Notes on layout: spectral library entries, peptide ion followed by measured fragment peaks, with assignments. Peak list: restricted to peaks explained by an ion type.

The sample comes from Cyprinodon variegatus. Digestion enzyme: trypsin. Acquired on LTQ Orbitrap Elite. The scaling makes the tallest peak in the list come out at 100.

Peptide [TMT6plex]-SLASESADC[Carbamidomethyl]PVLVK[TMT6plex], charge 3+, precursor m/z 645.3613
102.055:10 <E immonium>
133.043:40 <C(cam) immonium>
230.170:72 <intact tag>
274.104:8 <internal SAD>
310.213:13 <internal PVL>
317.203:23 <b1>
357.159:6 <internal C[Carbamidomethyl]PV>
376.276:100 <y1>
402.292:7 <a2>
430.286:38 <b2>
473.328:14 <a3>
475.344:89 <y2>
501.323:63 <b3>
560.361:6 <a4>
570.345:18 <b4-H2O>
588.357:45 <b4>
588.428:97 <y3>
687.496:34 <y4>
689.402:18 <a5>
699.386:9 <b5-H2O>
717.397:71 <b5>
784.549:46 <y5>
786.423:35 <b6-H2O>
804.429:42 <b6>
857.457:7 <b7-H2O>
875.465:15 <b7>
990.493:77 <b8>
1122.525:28 <a9>
1150.520:22 <b9>
Posterior probability: 99%

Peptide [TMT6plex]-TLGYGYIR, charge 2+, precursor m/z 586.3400
112.087:3 <R-NH3 immonium>
136.076:46 <Y immonium>
158.093:6 <y1-NH3>
175.119:32 <y1>
230.170:100 <intact tag>
271.177:12 <y2-NH3>
278.113:6 <internal GYG>
303.223:7 <a1>
331.218:12 <b1>
334.178:1 <internal LGY>
384.156:3 <internal YGY>
391.198:3 <internal LGYG>
416.308:2 <a2>
434.240:3 <y3-NH3>
441.177:3 <internal GYGY>
444.302:5 <b2>
451.267:1 <y3>
491.260:3 <y4-NH3>
501.323:20 <b3>
508.287:3 <y4>
636.392:7 <a4>
654.322:1 <y5-NH3>
664.387:13 <b4>
671.350:2 <y5>
693.412:2 <a5>
711.341:2 <y6-NH3>
721.408:38 <b5>
728.373:11 <y6>
824.429:1 <y7-NH3>
841.457:10 <y7>
856.477:14 <a6>
884.473:7 <b6>
1171.665:12 <precursor>
Posterior probability: 99%

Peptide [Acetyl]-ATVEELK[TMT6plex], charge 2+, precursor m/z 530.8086
102.055:7 <E immonium>
197.092:59 <b2-H2O>
215.102:74 <b2>
230.170:59 <intact tag>
286.176:13 <a3>
296.161:36 <b3-H2O>
314.171:16 <b3>
358.159:11 <internal VEE>
376.276:100 <y1>
414.760:10 <y5-H2O++>
489.360:59 <y2>
600.390:17 <y3-H2O>
618.400:67 <y3>
729.430:19 <y4-H2O>
747.443:80 <y4>
Posterior probability: 98%

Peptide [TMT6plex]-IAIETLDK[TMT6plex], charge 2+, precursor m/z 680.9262
230.170:100 <intact tag>
314.171:1 <internal AIE>
315.259:27 <a1>
343.254:31 <b1>
376.276:34 <y1>
386.296:4 <a2>
414.291:36 <b2>
491.303:8 <y2>
499.380:4 <a3>
527.375:15 <b3>
604.386:8 <y3>
628.423:3 <a4>
656.418:20 <b4>
705.434:10 <y4>
739.455:2 <b5-H2O>
757.466:11 <b5>
816.465:1 <y5-H2O>
834.478:12 <y5>
870.546:4 <b6>
947.562:8 <y6>
985.576:7 <b7>
1018.598:13 <y7>
1360.844:23 <precursor>
Posterior probability: 99%